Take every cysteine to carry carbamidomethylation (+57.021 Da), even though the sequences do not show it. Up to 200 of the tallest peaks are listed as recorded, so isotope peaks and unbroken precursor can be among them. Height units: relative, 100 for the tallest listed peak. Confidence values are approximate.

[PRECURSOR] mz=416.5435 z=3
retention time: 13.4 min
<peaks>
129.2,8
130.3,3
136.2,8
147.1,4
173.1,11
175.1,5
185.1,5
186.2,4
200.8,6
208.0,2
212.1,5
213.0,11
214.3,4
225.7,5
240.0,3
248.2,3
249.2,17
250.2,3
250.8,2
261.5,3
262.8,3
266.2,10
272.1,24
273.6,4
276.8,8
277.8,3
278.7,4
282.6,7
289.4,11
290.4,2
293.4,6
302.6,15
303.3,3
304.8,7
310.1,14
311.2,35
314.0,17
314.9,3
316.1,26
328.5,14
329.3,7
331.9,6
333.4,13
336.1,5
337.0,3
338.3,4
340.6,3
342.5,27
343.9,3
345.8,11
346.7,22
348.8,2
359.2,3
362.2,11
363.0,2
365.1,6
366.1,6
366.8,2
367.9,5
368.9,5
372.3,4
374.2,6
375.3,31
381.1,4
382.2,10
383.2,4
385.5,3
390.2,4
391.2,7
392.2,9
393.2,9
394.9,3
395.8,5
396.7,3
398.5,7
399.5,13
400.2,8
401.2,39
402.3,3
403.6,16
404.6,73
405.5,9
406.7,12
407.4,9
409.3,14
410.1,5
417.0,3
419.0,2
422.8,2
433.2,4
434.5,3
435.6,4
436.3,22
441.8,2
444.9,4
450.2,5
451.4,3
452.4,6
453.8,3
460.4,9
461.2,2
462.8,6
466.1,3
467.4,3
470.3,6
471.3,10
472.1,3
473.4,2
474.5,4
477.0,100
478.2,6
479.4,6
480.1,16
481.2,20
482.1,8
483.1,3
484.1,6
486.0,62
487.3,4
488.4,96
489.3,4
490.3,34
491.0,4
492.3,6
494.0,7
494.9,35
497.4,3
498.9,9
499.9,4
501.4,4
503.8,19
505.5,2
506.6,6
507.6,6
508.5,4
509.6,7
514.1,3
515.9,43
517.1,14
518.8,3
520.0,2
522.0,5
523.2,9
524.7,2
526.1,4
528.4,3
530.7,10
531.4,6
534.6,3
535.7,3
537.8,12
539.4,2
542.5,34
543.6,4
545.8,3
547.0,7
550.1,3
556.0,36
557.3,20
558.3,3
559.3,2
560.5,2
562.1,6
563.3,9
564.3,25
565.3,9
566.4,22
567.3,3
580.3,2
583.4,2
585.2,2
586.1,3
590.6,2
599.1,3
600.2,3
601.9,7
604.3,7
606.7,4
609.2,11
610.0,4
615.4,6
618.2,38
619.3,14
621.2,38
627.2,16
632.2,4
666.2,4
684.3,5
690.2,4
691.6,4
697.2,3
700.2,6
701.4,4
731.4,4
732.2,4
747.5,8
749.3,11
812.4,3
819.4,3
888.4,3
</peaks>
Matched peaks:
| m/z | ion |
|---|---|
| 175.1 | y1 +R |
| 436.3 | y3 +M[Oxidation]N |
| 564.3 | y4 +Q |
| 621.2 | y5 +G |
| 346.7 | y6^2+ +A |
| 749.3 | y7 +G |
| 375.3 | y7^2+ |
| 460.4 | y9^2+ +GI |
| 627.2 | b7 |
| 812.4 | b9 +GQ |
| 406.7 | b9^2+ |
| 272.1 | y2-NH3 |
| 213.0 | b2-NH3 |
| 481.2 | b5-H2O |
| 311.2 | y5^2+ or b3-H2O |
| 471.3 | b10-H2O^2+ or a5 |
| 482.1 | b5-H2O 13C |
| 565.3 | y4 13C |
ID: QTVGIGAGQM[Oxidation]NR (almost certain)
Modifications: oxidation on M10
Chemical formula: C49H86N18O18S
Calculated mass: 1246.6088 Da
Source protein: Bifunctional purine biosynthesis protein PurH (purH, A0A2T5III6)
Residues: 424-435
Measured neutral mass: 1246.609 Da
Stretches of unproven order: Q1-V3, G4-I5, M10-N11

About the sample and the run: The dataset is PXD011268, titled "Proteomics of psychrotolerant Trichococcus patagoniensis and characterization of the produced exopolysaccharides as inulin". The biological material was derived from Trichococcus patagoniensis. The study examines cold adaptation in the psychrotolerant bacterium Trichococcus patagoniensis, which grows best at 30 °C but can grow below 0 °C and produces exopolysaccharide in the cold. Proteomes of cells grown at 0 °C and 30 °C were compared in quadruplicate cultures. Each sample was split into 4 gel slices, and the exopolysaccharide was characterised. Experimental condition: strain: DSM 18806T; material: cells; treatment: growth at 30 °C; extract: French press lysate, in-gel tryptic digest; fraction: gel slice b. Digestion of the proteins employed trypsin. Peptides were fragmented with CID and the spectra were recorded on LTQ Orbitrap. Low-resolution MS/MS; allow 0.5 m/z on fragment masses.